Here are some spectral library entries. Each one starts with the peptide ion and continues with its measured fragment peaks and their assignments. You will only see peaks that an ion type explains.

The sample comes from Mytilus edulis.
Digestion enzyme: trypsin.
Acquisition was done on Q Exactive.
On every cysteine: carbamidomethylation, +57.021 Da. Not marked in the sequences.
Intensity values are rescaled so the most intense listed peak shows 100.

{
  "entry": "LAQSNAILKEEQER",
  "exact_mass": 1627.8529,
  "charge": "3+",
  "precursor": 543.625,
  "peak_mz": [157.133, 158.092, 175.118, 185.128, 186.087, 200.102, 202.081, 242.185, 273.118, 304.162, 386.204, 401.178, 409.704, 432.218, 466.247, 497.233, 522.790, 558.304, 561.260, 615.324, 658.842, 672.293, 690.302, 713.865, 714.359, 722.866, 723.373, 749.377, 801.372, 818.396, 913.463, 914.455, 931.480, 1044.563, 1115.601, 1229.647],
  "relInt": [36, 9, 34, 17, 4, 10, 15, 4, 26, 4, 4, 10, 10, 14, 17, 3, 7, 11, 19, 12, 25, 4, 59, 17, 30, 4, 8, 4, 4, 69, 4, 10, 100, 38, 17, 12],
  "ion": ["a2", "y1-17", "y1", "b2", "internal NA", "internal AQ", "internal SN", "internal LK", "internal SNA", "y2", "internal SNAI", "internal AQSN", "y6^2", "y3", "y7^2", "b5-17", "y8^2", "y9^2", "y4", "y10^2", "y11^2", "y5-18", "y5", "y12-18^2", "y12-17^2", "y12^2", "y12^2 M+1", "y13-18^2", "y6-17", "y6", "y7-18", "y7-17", "y7", "y8", "y9", "y10"]
}
Estimated confidence: confident, 99%